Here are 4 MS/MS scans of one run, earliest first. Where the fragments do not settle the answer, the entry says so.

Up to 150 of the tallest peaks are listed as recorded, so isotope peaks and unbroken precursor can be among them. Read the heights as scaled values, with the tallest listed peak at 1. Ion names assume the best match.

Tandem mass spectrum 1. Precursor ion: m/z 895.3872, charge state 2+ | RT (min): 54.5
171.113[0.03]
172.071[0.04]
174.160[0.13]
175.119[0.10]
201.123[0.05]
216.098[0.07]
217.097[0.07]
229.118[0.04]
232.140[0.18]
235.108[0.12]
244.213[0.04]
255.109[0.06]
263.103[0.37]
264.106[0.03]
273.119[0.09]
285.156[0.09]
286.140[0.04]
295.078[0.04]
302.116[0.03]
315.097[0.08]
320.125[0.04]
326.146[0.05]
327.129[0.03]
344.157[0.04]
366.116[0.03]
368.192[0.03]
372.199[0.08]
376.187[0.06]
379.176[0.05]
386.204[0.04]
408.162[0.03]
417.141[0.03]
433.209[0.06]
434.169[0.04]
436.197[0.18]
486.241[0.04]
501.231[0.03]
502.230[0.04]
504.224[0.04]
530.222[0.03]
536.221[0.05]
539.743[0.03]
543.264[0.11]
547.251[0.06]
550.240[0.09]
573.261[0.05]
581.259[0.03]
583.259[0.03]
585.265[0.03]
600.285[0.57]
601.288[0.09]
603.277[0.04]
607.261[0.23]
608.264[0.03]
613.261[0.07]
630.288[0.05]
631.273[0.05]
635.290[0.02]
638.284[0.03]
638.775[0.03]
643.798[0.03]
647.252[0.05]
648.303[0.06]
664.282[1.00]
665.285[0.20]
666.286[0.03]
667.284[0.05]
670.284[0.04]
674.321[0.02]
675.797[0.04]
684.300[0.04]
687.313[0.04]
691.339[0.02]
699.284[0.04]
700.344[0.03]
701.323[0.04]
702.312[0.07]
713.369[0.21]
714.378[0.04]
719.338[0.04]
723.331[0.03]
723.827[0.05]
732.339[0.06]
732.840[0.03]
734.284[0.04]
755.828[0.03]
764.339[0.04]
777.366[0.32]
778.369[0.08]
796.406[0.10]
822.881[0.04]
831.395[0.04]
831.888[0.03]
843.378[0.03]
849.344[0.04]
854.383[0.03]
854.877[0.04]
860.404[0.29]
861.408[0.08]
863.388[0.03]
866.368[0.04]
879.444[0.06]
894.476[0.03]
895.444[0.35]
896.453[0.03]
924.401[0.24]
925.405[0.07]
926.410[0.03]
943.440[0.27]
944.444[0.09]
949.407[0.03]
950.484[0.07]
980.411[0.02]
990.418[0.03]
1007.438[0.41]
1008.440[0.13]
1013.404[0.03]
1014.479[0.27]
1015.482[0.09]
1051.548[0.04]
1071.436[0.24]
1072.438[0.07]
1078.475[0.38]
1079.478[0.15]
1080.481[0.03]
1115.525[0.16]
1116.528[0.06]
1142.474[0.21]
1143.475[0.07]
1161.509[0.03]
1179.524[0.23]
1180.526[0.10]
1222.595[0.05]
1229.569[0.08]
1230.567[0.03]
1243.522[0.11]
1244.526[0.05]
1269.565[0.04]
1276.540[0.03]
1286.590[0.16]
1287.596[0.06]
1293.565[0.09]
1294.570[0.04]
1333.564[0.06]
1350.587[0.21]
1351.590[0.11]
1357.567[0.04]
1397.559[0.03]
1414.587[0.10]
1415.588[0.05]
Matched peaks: 175.119 y1 +R, 232.140 y2 +G, 379.176 y3 +M[Oxidation], 436.197 y4 +G, 550.240 y5 +N, 607.261 y6 +G, 664.282 y7 +G, 777.366 y8 +I, 1071.436 y10 +MM[Dioxidation], 536.221 y10^2+, 1142.474 y11 +A, 1243.522 y12 +T, 1357.567 y13 +N, 1414.587 y14 +G, 764.339 y15^2+ +I, 263.103 b2 +FD, 376.187 b3 +I, 433.209 b4 +G, 547.251 b5 +N, 648.303 b6 +T, 719.338 b7 +A, 1013.404 b9 +MM[Dioxidation], 372.199 y4-CH4SO, 486.241 y5-CH4SO, 543.264 y6-CH4SO, 600.285 y7-CH4SO, 647.252 y7-NH3, 713.369 y8-CH4SO, 1007.438 y10-CH4SO, 504.224 y10-CH4SO^2+, 1078.475 y11-CH4SO, 1179.524 y12-CH4SO, 613.261 y12-H2O^2+, 1293.565 y13-CH4SO, 670.284 y13-H2O^2+, 1350.587 y14-CH4SO, 1397.559 y14-NH3, 699.284 y14-NH3^2+, 732.339 y15-CH4SO^2+, 755.828 y15-NH3^2+, 530.222 b5-NH3, 630.288 b6-H2O, 631.273 b6-NH3, 701.323 b7-H2O, 702.312 b7-NH3, 235.108 a2, 691.339 a7, 863.388 precursor-CH4SO^2+, 171.113 internal-IG, 172.071 internal-GN, 201.123 internal-DI-CO, 216.098 internal-NT, 229.118 internal-DI, 255.109 internal-GNT-H2O, 273.119 internal-GNT, 285.156 internal-IGN, 286.140 internal-DIG, 295.078 internal-MM[Dioxidation], 344.157 internal-GNTA, 366.116 internal-AMM[Dioxidation], 386.204 internal-IGNT, 408.162 internal-MM[Dioxidation]I, 264.106 b2 iso1, 601.288 y7-CH4SO iso1, 608.264 y6 iso1, 665.285 y7 iso1, 666.286 y7 iso2, 714.378 y8-CH4SO iso1, 732.840 y15-CH4SO^2+ iso1, 778.369 y8 iso1, 1008.440 y10-CH4SO iso1, 1072.438 y10 iso1, 1079.478 y11-CH4SO iso1, 1080.481 y11-CH4SO iso2, 1143.475 y11 iso1, 1180.526 y12-CH4SO iso1, 1244.526 y12 iso1, 1294.570 y13-CH4SO iso1, 1351.590 y14-CH4SO iso1, 1415.588 y14 iso1
Top candidate: FDIGNTAMM[Dioxidation]IGGNGM[Oxidation]GR - possible / FDIGNTAM[Dioxidation]MIGGNGM[Oxidation]GR - unlikely

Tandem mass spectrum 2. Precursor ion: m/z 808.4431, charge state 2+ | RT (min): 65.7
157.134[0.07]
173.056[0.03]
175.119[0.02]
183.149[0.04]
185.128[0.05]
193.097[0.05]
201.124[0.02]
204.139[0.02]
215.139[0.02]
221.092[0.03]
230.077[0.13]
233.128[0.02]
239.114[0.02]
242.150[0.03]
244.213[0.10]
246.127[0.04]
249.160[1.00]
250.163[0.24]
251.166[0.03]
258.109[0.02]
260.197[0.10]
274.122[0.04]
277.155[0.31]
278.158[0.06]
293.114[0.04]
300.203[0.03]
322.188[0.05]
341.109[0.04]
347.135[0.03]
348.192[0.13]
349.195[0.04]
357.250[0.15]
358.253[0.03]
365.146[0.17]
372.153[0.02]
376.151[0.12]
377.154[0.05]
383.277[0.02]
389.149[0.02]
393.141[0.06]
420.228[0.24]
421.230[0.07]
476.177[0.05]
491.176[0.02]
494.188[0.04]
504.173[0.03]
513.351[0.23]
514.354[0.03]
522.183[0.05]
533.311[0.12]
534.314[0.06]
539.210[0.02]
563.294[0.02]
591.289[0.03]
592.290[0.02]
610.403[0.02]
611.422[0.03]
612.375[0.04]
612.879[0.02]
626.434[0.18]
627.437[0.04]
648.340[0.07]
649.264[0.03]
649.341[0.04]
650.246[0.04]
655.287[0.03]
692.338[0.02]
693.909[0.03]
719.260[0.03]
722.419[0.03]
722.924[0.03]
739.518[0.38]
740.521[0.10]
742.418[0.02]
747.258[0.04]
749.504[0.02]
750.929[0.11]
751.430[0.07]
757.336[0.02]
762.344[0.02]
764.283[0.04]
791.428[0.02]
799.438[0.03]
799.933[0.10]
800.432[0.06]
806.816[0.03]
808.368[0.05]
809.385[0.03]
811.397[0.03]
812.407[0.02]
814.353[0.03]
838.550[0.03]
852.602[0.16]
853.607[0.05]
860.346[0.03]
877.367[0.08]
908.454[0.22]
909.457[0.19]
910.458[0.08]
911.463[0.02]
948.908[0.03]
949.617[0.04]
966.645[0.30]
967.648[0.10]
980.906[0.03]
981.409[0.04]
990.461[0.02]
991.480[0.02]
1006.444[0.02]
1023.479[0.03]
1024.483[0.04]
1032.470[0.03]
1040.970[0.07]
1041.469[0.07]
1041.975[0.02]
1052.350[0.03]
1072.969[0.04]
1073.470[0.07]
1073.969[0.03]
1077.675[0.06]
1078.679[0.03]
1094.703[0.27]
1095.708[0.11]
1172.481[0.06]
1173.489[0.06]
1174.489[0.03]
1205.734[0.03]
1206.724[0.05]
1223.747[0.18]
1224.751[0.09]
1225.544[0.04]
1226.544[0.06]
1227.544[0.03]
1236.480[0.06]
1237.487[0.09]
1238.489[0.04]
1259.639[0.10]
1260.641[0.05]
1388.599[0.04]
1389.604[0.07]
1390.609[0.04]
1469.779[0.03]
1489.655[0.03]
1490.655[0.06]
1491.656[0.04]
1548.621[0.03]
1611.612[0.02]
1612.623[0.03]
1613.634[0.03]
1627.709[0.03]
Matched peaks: 260.197 y2 +LK, 357.250 y3 +P, 513.351 y4 +R, 626.434 y5 +L, 739.518 y6 +L, 852.602 y7 +I, 966.645 y8 +N, 1094.703 y9 +Q, 1223.747 y10 +E, 612.375 y10^2+, 693.909 y11^2+ +Y, 722.419 y12^2+ +G, 750.929 y13^2+ +G, 173.056 b2 +N[Deamidated]G, 230.077 b3 +G, 393.141 b4 +Y, 522.183 b5 +E, 650.246 b6 +Q, 764.283 b7 +N, 877.367 b8 +I, 990.461 b9 +L, 1259.639 b11 +LR, 1469.779 b13 +PL, 949.617 y8-NH3, 1077.675 y9-NH3, 1205.734 y10-H2O, 1206.724 y10-NH3, 742.418 y13-NH3^2+, 504.173 b5-H2O, 747.258 b7-NH3, 860.346 b8-NH3, 365.146 a4, 494.188 a5, 799.438 precursor-H2O^2+, 799.933 precursor-NH3^2+, 193.097 internal-GY-CO, 221.092 internal-GY, 258.109 internal-EQ, 293.114 internal-YE, 372.153 internal-EQN, 383.277 internal-LLR, 358.253 y3 iso1, 514.354 y4 iso1, 612.879 y10^2+ iso1, 627.437 y5 iso1, 722.924 y12^2+ iso1, 740.521 y6 iso1, 751.430 y13^2+ iso1, 800.432 precursor-NH3^2+ iso1, 853.607 y7 iso1, 967.648 y8 iso1, 1078.679 y9-NH3 iso1, 1095.708 y9 iso1, 1224.751 y10 iso1, 1260.641 b11 iso1
Top candidate: N[Deamidated]GGYEQNILLRPLK - confident
Molecular formula: C72H118N20O22; Matched intensity: 43%; Backbone bonds with an ion: 13 of 13

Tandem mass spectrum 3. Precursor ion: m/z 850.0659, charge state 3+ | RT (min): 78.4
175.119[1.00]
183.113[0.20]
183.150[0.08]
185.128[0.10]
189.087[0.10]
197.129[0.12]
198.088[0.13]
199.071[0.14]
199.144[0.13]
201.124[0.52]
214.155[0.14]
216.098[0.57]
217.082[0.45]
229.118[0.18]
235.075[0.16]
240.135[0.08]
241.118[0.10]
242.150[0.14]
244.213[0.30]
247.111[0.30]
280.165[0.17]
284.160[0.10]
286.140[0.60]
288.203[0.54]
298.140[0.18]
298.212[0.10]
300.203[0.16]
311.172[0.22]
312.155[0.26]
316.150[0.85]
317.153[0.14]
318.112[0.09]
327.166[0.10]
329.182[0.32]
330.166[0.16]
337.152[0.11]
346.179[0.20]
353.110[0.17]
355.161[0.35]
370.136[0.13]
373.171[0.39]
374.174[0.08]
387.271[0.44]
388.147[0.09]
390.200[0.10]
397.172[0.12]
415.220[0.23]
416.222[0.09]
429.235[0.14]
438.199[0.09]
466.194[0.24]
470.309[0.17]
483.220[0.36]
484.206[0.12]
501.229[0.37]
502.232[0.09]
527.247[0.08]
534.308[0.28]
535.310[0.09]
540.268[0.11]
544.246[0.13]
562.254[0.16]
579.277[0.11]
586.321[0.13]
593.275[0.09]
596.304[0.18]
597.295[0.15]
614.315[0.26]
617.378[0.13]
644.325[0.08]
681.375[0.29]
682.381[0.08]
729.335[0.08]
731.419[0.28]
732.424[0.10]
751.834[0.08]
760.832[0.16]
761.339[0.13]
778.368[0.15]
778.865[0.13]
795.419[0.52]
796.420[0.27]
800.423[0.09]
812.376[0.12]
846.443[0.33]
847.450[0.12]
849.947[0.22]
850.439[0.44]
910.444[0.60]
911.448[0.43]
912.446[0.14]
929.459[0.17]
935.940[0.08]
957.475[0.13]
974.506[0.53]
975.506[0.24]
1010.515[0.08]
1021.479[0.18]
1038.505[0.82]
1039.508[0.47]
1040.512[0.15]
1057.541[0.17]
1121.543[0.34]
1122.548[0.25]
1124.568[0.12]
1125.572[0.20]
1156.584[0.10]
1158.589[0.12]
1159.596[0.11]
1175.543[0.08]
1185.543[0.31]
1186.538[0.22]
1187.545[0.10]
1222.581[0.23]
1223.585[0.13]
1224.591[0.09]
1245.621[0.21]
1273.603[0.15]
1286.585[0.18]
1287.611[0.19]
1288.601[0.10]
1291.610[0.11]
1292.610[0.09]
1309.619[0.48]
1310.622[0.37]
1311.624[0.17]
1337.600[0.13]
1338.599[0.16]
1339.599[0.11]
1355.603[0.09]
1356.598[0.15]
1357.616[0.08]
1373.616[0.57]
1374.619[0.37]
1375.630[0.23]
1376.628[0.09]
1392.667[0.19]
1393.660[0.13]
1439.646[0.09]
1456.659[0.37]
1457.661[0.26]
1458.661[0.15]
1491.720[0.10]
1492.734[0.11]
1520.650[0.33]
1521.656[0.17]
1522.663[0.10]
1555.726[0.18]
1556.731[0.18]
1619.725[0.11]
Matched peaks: 175.119 y1 +R, 288.203 y2 +I, 387.271 y3 +V, 534.308 y4 +M[Oxidation], 681.375 y5 +F, 795.419 y6 +N, 910.444 y7 +D, 1038.505 y8 +Q, 1520.650 y12, 760.832 y12^2+, 1619.725 y13 +V, 286.140 b3 +GDL, 373.171 b4 +S, 501.229 b5 +Q, 614.315 b6 +I, 929.459 b9 +SEV, 470.309 y4-CH4SO, 617.378 y5-CH4SO, 731.419 y6-CH4SO, 846.443 y7-CH4SO, 974.506 y8-CH4SO, 1021.479 y8-NH3, 1456.659 y12-CH4SO, 1555.726 y13-CH4SO, 355.161 b4-H2O, 483.220 b5-H2O, 484.206 b5-NH3, 596.304 b6-H2O, 812.376 b8-H2O, 1010.515 b10-H2O, 586.321 a6, 298.140 internal-DLS-H2O, 311.172 internal-LSQ-H2O, 312.155 internal-ISE-H2O, 316.150 internal-DLS, 329.182 internal-LSQ, 330.166 internal-ISE, 415.220 internal-SEVV, 429.235 internal-ISEV, 317.153 internal-DLS iso1, 374.174 b4 iso1, 416.222 internal-SEVV iso1, 502.232 b5 iso1, 535.310 y4 iso1, 682.381 y5 iso1, 732.424 y6-CH4SO iso1, 761.339 y12^2+ iso1, 796.420 y6 iso1, 847.450 y7-CH4SO iso1, 911.448 y7 iso1, 912.446 y7 iso2, 975.506 y8-CH4SO iso1, 1039.508 y8 iso1, 1040.512 y8 iso2, 1457.661 y12-CH4SO iso1, 1458.661 y12-CH4SO iso2, 1521.656 y12 iso1, 1522.663 y12 iso2, 1556.731 y13-CH4SO iso1
Top candidate: GDLSQISEVVMSTM[Dioxidation]QDNFM[Oxidation]VIR - probable
Molecular formula: C105H174N28O39S3; Matched intensity: 51%; Backbone bonds with an ion: 14 of 21

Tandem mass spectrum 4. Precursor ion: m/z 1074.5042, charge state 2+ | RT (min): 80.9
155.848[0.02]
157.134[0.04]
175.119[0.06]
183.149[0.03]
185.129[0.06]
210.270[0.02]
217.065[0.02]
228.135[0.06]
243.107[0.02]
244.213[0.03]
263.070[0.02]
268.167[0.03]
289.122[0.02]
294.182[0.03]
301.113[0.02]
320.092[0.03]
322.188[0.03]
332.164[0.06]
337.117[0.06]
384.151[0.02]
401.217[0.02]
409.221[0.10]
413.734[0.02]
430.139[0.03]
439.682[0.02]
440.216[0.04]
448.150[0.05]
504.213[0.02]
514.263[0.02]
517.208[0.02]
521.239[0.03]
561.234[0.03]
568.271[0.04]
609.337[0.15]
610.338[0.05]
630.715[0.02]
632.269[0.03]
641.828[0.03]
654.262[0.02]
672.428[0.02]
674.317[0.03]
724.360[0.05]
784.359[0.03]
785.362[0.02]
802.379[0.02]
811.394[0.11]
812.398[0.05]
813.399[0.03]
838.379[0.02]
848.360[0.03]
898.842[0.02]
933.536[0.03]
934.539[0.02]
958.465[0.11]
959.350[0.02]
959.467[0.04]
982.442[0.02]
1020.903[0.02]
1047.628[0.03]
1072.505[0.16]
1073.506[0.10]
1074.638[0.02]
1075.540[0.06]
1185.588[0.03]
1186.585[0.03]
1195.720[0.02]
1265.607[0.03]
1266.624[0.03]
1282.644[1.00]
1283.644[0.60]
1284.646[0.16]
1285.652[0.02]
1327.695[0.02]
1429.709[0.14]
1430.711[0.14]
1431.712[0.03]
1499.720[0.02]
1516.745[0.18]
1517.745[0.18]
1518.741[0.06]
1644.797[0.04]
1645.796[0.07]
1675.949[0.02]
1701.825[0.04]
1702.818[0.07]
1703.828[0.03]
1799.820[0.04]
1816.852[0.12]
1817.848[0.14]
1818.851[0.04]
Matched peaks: 175.119 y1 +R, 322.188 y2 +F, 409.221 y3 +S, 609.337 y5 +SI, 724.360 y6 +D, 811.394 y7 +S, 958.465 y8 +F, 1072.505 y9 +N, 1185.588 y10 +I, 1282.644 y11 +P, 641.828 y11^2+, 1429.709 y12 +F, 1516.745 y13 +S, 1644.797 y14 +Q, 1701.825 y15 +G, 1816.852 y16 +N[Deamidated], 982.442 y17^2+ +M[Oxidation], 185.129 b2 +AL, 332.164 b3 +M[Oxidation], 504.213 b5 +N[Deamidated]G, 632.269 b6 +Q, 1265.607 y11-NH3, 1499.720 y13-NH3, 1799.820 y16-NH3, 268.167 b3-CH4SO, 440.216 b5-CH4SO, 568.271 b6-CH4SO, 802.379 b8-CH4SO, 848.360 b8-H2O, 157.134 a2, 228.135 internal-IN, 263.070 internal-M[Oxidation]N[Deamidated], 301.113 internal-N[Deamidated]GQ, 320.092 internal-M[Oxidation]N[Deamidated]G, 448.150 internal-M[Oxidation]N[Deamidated]GQ, 674.317 internal-PINFSD, 610.338 y5 iso1, 812.398 y7 iso1, 813.399 y7 iso2, 959.467 y8 iso1, 1073.506 y9 iso1, 1186.585 y10 iso1, 1283.644 y11 iso1, 1284.646 y11 iso2, 1285.652 y11 iso3, 1430.711 y12 iso1, 1431.712 y12 iso2, 1517.745 y13 iso1, 1518.741 y13 iso2, 1645.796 y14 iso1, 1702.818 y15 iso1, 1703.828 y15 iso2, 1817.848 y16 iso1, 1818.851 y16 iso2
Top candidate: ALM[Oxidation]N[Deamidated]GQSFPINFSDSISFR - confident
Molecular formula: C95H142N24O31S; Matched intensity: 85%; Backbone bonds with an ion: 16 of 18

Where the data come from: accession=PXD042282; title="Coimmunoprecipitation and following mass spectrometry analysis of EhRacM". Sample species: Entamoeba histolytica HM-1:IMSS. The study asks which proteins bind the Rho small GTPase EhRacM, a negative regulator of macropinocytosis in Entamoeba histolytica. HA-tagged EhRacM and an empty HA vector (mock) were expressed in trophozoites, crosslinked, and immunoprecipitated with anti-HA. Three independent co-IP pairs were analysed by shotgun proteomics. Sample conditions: strain: HM-1:IMSS; material: trophozoites; genotype: HA-EhRacM overexpression; treatment: DSP crosslinking; medium: BIS medium; extract: anti-HA co-immunoprecipitation eluate. The proteins underwent trypsin digestion. Analysis was carried out on Orbitrap Fusion Lumos.